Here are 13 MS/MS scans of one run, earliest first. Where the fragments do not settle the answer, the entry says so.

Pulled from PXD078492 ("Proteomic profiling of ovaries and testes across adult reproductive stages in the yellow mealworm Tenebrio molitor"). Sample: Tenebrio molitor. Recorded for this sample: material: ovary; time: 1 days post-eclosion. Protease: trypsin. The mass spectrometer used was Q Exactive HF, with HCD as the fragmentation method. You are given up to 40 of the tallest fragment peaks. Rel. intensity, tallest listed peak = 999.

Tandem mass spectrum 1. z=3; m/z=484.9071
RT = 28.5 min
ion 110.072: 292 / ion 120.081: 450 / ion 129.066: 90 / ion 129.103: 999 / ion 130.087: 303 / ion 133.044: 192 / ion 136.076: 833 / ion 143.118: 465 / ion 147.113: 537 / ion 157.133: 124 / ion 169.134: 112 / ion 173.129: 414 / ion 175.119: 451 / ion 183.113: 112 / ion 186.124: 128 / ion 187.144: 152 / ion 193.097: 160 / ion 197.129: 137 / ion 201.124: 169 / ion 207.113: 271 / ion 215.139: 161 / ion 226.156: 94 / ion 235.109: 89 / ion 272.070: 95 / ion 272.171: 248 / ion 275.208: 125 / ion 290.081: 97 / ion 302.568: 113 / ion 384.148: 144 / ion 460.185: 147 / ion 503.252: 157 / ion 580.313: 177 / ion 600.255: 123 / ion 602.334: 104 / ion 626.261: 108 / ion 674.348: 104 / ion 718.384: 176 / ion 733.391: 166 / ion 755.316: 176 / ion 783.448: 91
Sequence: KDTPEETAFNTAK isolated at M+1
Assignment confidence: 60%
Other candidates: other (40%)
Assignments: 120.08 [imm F], 129.10 [y1-H2O], 130.09 [y1-NH3], 147.11 [y1], 201.12 [y2-NH3], 580.31 [y5]

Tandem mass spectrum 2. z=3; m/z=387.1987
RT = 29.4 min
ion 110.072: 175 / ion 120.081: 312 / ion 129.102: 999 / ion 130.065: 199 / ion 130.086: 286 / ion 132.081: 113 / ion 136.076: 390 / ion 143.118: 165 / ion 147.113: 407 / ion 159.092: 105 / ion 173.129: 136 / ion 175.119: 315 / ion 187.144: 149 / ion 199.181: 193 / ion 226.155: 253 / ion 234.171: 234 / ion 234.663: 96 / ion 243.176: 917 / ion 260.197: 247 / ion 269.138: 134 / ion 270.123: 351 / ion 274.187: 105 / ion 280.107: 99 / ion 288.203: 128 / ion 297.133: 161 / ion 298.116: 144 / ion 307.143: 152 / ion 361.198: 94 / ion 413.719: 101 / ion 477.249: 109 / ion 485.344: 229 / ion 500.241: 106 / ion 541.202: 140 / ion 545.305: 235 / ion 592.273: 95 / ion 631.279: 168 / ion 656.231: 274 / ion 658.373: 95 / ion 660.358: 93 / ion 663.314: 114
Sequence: QWEDDPKLK isolated at M+1
Assignment confidence: 70%
Other candidates: other (30%)
Assignments: 129.10 [y1-H2O], 130.09 [y1-NH3], 147.11 [y1], 159.09 [imm W], 234.66 [y4-NH3(2+)], 243.18 [y4(2+)], 260.20 [y2], 297.13 [b2-H2O], 298.12 [b2-NH3], 413.72 [y7-H2O(2+)], 485.34 [y4], 541.20 [b4-H2O], 656.23 [b5-H2O]

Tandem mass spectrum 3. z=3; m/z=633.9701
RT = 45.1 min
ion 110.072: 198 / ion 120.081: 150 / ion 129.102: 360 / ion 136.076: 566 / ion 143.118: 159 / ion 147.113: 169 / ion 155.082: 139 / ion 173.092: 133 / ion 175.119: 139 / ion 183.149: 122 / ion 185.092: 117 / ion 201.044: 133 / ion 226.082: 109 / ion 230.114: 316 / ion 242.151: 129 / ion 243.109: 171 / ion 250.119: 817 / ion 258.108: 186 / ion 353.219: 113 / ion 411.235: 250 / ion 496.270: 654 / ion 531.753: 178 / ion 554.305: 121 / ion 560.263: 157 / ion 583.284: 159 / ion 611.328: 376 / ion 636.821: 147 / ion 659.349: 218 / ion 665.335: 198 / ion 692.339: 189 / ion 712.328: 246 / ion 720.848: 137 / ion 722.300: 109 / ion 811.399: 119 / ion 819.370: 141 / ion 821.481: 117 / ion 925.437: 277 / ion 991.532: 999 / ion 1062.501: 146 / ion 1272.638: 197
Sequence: (cam)-AENQQPIHNVESYTGR
Assignment confidence: 50%
Other candidates: AE(cam)NQQPIHNVESYTGR (20%); other (30%)
Localization is not certain.
Assignments (top candidate): 110.07 [imm H], 136.08 [imm Y], 175.12 [y1], 230.11 [a2], 258.11 [b2], 531.75 [y9(2+)], 583.28 [y5], 636.82 [y11(2+)], 692.34 [y12-NH3(2+)], 712.33 [y6], 811.40 [y7], 925.44 [y8], 1062.50 [y9], 1272.64 [y11]

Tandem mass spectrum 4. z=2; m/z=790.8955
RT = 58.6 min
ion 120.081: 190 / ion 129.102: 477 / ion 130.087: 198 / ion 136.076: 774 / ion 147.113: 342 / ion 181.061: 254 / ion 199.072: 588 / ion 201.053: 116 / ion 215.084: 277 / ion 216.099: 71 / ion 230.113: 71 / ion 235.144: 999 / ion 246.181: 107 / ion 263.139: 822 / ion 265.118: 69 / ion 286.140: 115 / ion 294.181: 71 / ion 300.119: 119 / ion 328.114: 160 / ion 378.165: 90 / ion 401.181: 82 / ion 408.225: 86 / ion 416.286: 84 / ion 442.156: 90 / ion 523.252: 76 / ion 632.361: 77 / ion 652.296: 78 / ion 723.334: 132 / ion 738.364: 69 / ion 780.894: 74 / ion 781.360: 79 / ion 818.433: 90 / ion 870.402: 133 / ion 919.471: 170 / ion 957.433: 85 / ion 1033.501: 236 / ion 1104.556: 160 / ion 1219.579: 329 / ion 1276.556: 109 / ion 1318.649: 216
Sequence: VYVDANTE(cam)TDAVVK
Assignment confidence: 70%
Other candidates: other (30%)
Assignments: 129.10 [y1-H2O], 130.09 [y1-NH3], 136.08 [imm Y], 147.11 [y1], 216.10 [int(NT)], 235.14 [a2], 246.18 [y2], 263.14 [b2], 286.14 [int(VDA)], 378.17 [int(YVD)], 416.29 [y4], 632.36 [y6], 818.43 [y7], 919.47 [y8], 1104.56 [y10], 1219.58 [y11], 1318.65 [y12]

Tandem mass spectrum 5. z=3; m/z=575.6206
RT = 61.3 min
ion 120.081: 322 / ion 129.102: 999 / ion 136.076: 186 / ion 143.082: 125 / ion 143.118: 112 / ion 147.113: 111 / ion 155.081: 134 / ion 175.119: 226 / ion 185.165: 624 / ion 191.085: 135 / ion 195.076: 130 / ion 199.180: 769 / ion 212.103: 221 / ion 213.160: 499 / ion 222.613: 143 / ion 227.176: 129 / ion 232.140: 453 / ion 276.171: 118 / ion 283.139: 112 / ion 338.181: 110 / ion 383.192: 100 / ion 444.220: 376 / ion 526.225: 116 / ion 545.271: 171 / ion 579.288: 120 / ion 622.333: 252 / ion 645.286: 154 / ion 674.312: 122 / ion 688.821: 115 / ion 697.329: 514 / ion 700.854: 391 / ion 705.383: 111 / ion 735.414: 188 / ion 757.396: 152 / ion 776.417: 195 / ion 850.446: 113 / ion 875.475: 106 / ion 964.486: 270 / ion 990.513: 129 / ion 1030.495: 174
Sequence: EKYQQFTFQDYVK isolated at M+1
Assignment confidence: 30%
Other candidates: YGNLSATQDDIEKAAK isolated at M+1 (10%); other (60%)
More than one peptide fits the precursor and some of the fragments.
Assignments (top candidate): 120.08 [imm F], 129.10 [y1-H2O], 136.08 [imm Y], 147.11 [y1], 579.29 [y9-H2O(2+)], 1030.50 [y8-NH3]

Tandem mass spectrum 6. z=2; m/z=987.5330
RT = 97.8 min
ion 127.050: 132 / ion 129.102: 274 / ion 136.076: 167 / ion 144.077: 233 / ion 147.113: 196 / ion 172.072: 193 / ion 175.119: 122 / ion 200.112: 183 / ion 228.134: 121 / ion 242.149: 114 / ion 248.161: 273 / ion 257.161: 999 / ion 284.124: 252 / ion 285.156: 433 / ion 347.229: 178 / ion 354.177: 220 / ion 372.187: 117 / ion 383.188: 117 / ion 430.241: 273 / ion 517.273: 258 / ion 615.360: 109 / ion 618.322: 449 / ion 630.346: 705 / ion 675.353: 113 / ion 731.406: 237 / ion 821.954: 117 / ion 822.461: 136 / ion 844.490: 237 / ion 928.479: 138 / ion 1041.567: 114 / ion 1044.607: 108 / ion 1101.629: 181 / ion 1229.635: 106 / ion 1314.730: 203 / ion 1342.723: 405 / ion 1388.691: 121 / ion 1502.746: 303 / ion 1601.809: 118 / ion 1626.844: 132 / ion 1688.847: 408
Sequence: TLDDRDLVITSLPGEVTK isolated at M+2
Assignment confidence: 90%
Other candidates: none
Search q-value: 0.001; Organism: Tenebrio molitor
Assignments: 129.10 [y1-H2O], 147.11 [y1], 248.16 [y2], 284.12 [int(PGE)], 347.23 [y3], 630.35 [y6], 821.95 [y15(2+)], 822.46 [y15(2+) M+1], 928.48 [b8], 1041.57 [b9], 1229.64 [b11], 1314.73 [a12], 1342.72 [b12]

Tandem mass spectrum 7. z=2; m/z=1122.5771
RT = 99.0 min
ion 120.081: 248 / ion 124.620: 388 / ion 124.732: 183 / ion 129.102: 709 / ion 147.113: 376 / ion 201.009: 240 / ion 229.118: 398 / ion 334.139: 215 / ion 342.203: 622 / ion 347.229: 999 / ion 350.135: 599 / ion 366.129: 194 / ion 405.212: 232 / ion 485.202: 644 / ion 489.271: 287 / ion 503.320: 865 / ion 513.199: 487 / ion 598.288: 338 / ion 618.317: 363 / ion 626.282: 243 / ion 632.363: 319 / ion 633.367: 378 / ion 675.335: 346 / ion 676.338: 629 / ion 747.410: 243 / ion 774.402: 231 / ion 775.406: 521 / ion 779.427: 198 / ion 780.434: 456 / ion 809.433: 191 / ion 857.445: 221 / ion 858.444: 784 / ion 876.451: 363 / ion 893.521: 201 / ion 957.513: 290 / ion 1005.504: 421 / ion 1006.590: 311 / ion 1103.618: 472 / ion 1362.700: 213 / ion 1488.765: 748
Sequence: FSDYIKPIC(cam)LPTTTEELSK isolated at M+2
Assignment confidence: 90%
Other candidates: none
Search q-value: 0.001
Assignments: 120.08 [imm F], 129.10 [y1-H2O], 147.11 [y1], 347.23 [y3], 350.14 [b3], 366.13 [int(SDY)], 485.20 [a4], 513.20 [b4], 598.29 [a5], 626.28 [b5], 1005.50 [y9], 1488.77 [y13]

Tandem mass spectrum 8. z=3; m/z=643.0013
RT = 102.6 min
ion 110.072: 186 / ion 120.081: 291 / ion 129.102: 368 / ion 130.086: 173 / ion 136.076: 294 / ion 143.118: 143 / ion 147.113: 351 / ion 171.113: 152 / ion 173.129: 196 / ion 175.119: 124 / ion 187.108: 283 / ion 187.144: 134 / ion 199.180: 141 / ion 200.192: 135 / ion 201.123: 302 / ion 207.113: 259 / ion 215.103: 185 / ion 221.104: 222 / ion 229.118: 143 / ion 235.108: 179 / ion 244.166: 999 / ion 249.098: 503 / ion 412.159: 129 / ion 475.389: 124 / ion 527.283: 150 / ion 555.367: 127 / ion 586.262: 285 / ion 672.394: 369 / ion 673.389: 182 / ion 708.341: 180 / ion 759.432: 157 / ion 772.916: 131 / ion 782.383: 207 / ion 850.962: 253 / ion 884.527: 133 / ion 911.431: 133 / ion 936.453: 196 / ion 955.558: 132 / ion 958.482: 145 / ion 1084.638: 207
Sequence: YGHLDPVEETLTVIDPK isolated at M+1
Assignment confidence: 90%
Other candidates: none
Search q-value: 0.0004; Organism: Tenebrio molitor
Assignments: 110.07 [imm H], 129.10 [y1-H2O], 130.09 [y1-NH3], 136.08 [imm Y], 147.11 [y1], 244.17 [y2], 586.26 [b5], 672.39 [y6], 782.38 [b7], 911.43 [b8]

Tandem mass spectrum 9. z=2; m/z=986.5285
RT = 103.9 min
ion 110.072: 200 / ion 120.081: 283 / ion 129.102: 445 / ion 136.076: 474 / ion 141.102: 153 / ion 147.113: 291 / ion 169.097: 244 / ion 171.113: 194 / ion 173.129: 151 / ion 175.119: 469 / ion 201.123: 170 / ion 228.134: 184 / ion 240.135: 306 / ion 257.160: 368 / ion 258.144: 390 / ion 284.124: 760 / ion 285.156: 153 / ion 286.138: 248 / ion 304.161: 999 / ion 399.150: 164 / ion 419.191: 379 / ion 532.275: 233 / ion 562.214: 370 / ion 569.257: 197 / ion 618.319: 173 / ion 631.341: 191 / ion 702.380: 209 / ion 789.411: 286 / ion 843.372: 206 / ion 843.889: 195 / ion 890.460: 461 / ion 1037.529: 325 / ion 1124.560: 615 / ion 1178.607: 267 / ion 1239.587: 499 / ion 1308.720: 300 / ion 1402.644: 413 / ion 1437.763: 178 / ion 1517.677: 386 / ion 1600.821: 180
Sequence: IGSIYEGTYNIQLSTIAK isolated at M+1
Assignment confidence: 90%
Other candidates: none
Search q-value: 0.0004; Organism: Tenebrio molitor
Assignments: 129.10 [y1-H2O], 136.08 [imm Y], 147.11 [y1], 171.11 [b2], 201.12 [y2-NH3], 240.14 [b3-H2O], 258.14 [b3], 1308.72 [y12], 1437.76 [y13], 1600.82 [y14]

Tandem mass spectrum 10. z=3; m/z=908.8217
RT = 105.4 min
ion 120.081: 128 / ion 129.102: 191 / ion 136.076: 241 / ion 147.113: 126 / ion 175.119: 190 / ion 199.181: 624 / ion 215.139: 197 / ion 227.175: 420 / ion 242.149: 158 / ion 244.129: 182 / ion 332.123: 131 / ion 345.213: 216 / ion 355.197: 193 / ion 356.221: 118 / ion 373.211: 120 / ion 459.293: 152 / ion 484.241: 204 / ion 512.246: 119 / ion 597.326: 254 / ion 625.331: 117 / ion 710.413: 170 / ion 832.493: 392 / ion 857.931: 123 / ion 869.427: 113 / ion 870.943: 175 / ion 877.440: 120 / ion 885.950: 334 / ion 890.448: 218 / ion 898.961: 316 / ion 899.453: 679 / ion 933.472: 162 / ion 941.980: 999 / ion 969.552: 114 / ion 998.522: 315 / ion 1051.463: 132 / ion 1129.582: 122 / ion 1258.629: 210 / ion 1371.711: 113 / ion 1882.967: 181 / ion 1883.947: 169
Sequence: LLESATIIPATNQIEC(cam)HPYLAQLK isolated at M+1
Assignment confidence: 99%
Other candidates: none
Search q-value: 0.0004; Organism: Tenebrio molitor
Assignments: 129.10 [y1-H2O], 136.08 [imm Y], 147.11 [y1], 199.18 [a2], 215.14 [int(TI)], 227.18 [b2], 242.15 [int(QI)], 356.22 [b3], 373.21 [int(SATI)], 459.29 [y4], 512.25 [int(PATNQ)], 597.33 [b6-H2O], 625.33 [int(PATNQI)], 710.41 [b7-H2O], 832.49 [y7], 857.93 [y14(2+)], 933.47 [y16-NH3(2+)], 941.98 [y16(2+)], 969.55 [y8], 998.52 [y17(2+)], 1129.58 [y9], 1258.63 [y10], 1371.71 [y11]

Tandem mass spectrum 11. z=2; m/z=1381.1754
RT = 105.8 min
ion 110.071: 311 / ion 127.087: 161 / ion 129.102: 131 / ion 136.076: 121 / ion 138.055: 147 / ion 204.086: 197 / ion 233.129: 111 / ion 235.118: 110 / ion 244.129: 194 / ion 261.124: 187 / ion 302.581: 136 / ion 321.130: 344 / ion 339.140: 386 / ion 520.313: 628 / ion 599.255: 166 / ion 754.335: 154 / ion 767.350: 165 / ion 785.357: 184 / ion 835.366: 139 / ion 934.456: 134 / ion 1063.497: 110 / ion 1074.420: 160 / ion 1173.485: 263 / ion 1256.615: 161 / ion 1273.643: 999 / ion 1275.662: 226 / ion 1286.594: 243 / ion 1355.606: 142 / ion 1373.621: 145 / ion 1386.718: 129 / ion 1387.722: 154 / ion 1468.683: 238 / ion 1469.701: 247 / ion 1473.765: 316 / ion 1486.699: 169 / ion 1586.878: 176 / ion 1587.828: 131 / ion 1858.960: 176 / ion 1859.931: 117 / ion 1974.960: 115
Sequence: SNHPYSVC(cam)EVISLPIENGNEPYLK isolated at M+2
Assignment confidence: 90%
Other candidates: none
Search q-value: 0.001; Organism: Tenebrio molitor
Assignments: 110.07 [imm H], 129.10 [y1-H2O], 136.08 [imm Y], 233.13 [int(PY-CO)], 235.12 [int(HP)], 261.12 [int(PY)], 321.13 [b3-H2O], 339.14 [b3], 520.31 [y4], 599.26 [b5], 767.35 [b7-H2O], 785.36 [b7], 934.46 [y8], 1063.50 [y9], 1074.42 [b9], 1173.49 [b10], 1256.62 [y11-NH3], 1273.64 [y11], 1286.59 [b11], 1355.61 [b12-H2O], 1373.62 [b12], 1386.72 [y12], 1387.72 [y12 M+1], 1468.68 [b13-H2O], 1469.70 [b13-NH3], 1473.77 [y13], 1486.70 [b13], 1974.96 [y17]

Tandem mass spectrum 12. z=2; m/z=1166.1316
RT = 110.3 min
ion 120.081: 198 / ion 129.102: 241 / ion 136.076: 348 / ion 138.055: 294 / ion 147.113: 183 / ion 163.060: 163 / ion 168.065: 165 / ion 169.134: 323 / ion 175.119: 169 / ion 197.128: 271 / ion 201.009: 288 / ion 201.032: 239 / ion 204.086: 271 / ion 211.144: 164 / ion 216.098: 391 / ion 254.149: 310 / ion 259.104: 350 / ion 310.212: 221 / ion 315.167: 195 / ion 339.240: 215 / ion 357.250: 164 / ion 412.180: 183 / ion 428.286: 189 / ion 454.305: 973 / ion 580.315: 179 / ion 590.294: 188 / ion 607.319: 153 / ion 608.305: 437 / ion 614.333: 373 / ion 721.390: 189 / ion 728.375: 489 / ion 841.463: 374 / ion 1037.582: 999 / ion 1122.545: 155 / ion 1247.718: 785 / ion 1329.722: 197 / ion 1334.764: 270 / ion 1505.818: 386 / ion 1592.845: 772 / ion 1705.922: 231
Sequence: SNGLGPVISGNSPLPVINC(cam)PPLK isolated at M+1
Assignment confidence: 99%
Other candidates: none
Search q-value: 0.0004; Organism: Tenebrio molitor
Assignments: 129.10 [y1-H2O], 147.11 [y1], 169.13 [int(PV-CO)], 197.13 [int(PV)], 211.14 [int(PL)], 254.15 [int(GPV)], 259.10 [b3], 310.21 [int(PVI)], 339.24 [y3-H2O], 357.25 [y3], 412.18 [b5-NH3], 454.31 [y4], 607.32 [b7-H2O], 608.31 [b7-NH3], 614.33 [y5], 721.39 [b8-NH3], 728.38 [y6], 841.46 [y7], 1037.58 [y9], 1247.72 [y11], 1334.76 [y12], 1505.82 [y14], 1592.85 [y15], 1705.92 [y16]

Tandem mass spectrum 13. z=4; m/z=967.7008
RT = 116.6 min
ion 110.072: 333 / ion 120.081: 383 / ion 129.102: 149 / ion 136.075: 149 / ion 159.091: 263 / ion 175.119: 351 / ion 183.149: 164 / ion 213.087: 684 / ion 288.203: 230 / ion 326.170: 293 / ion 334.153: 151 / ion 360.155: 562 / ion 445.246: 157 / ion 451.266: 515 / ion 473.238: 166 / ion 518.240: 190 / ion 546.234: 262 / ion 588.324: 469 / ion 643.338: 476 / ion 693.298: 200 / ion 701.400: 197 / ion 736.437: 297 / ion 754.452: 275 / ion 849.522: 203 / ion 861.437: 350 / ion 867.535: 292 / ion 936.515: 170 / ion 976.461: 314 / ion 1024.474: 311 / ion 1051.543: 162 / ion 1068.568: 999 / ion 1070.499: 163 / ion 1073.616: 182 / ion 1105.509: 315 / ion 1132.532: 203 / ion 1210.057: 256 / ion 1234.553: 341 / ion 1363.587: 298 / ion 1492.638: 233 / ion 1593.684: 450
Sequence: IPDFWFTVFTGHPDLC(cam)NILTEEEEDC(cam)LHYLR isolated at M+1
Assignment confidence: 98%
Other candidates: none
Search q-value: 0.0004
Assignments: 110.07 [imm H], 120.08 [imm F], 136.08 [imm Y], 159.09 [imm W], 175.12 [y1], 183.15 [a2], 213.09 [int(PD)], 288.20 [y2], 326.17 [b3], 334.15 [int(FW)], 360.16 [int(PDF)], 445.25 [a4], 451.27 [y3], 473.24 [b4], 546.23 [int(PDFW)], 588.32 [y4], 693.30 [int(PDFWF)], 701.40 [y5], 861.44 [y6], 976.46 [y7], 1024.47 [b17(2+)], 1105.51 [y8], 1210.06 [y19(2+)], 1234.55 [y9], 1363.59 [y10], 1492.64 [y11], 1593.68 [y12]